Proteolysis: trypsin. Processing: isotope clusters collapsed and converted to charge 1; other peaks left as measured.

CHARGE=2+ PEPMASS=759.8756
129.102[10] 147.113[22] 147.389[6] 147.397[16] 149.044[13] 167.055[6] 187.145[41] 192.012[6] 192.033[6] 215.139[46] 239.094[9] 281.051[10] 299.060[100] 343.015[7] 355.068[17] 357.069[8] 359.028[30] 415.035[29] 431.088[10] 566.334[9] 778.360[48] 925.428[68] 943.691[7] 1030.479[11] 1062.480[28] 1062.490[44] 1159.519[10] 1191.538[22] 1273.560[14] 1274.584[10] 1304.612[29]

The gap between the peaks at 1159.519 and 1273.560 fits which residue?
The match is asparagine (N): gap 114.041, residue mass 114.043.

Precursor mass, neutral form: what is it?
First m/z − 1.00728, then × 2: 1517.737 Da.

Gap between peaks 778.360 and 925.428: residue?
Difference 147.068, in line with phenylalanine (F) (residue mass 147.068).

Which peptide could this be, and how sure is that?
* TLLEHFSSDENVK 0.99

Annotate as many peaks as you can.
129.102	y(1)-H2O
147.113	y(1)
187.145	a(2)
215.139	b(2)
778.360	y(7)
925.428	y(8)
1030.479	b(9)
1062.490	y(9)
1159.519	b(10)
1191.538	y(10)
1273.560	b(11)
1304.612	y(11)

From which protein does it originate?
2-(3-amino-3-carboxypropyl)histidine synthase subunit 2 (LOC113496665, A0A7E5VTW6, Trichoplusia ni), residues 134 to 146.

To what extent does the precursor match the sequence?
A theoretical m/z of 759.8754 puts the error at +0.3 ppm.

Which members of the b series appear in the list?
b2, b9, b10 and b11.

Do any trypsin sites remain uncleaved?
No.